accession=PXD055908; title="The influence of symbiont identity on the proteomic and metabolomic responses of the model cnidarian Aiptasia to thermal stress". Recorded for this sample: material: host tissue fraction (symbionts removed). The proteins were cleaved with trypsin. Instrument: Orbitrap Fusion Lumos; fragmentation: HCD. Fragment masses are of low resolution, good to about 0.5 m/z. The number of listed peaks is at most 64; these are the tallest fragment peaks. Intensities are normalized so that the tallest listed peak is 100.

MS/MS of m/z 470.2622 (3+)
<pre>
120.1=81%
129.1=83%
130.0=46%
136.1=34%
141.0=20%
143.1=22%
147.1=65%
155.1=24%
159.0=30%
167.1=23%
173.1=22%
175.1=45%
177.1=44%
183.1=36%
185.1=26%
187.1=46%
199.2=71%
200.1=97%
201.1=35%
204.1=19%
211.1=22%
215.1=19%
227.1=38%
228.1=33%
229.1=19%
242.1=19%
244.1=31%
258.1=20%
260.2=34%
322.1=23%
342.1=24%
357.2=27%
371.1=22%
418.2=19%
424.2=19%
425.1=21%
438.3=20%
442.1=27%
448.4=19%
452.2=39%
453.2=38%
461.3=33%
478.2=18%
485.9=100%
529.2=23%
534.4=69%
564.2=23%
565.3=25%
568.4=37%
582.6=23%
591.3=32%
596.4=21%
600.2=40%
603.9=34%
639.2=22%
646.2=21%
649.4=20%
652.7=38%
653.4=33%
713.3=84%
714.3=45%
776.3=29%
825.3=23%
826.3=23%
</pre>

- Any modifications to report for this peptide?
  Yes: carbamidomethylation on H5.

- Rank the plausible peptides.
  NINPH(+57.02)NLAAFLK
How sure: probable, 90%

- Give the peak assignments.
  Imm-F 120.1, y1-H2O 129.1, y1 147.1, a2 200.1, y3(2+) 204.1, b2-NH3 211.1, y2-H2O 242.1, y2 260.2, b3 342.1, y4 478.2, y8(2+) 485.9, y9(2+) 534.4, y10(2+) 591.3, y7 776.3

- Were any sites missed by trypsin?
  Missed cleavages: none.

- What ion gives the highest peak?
  The peak at m/z 485.9 belongs to y8(2+), i.e. the last 8 residues (HNLAAFLK), charge 2+.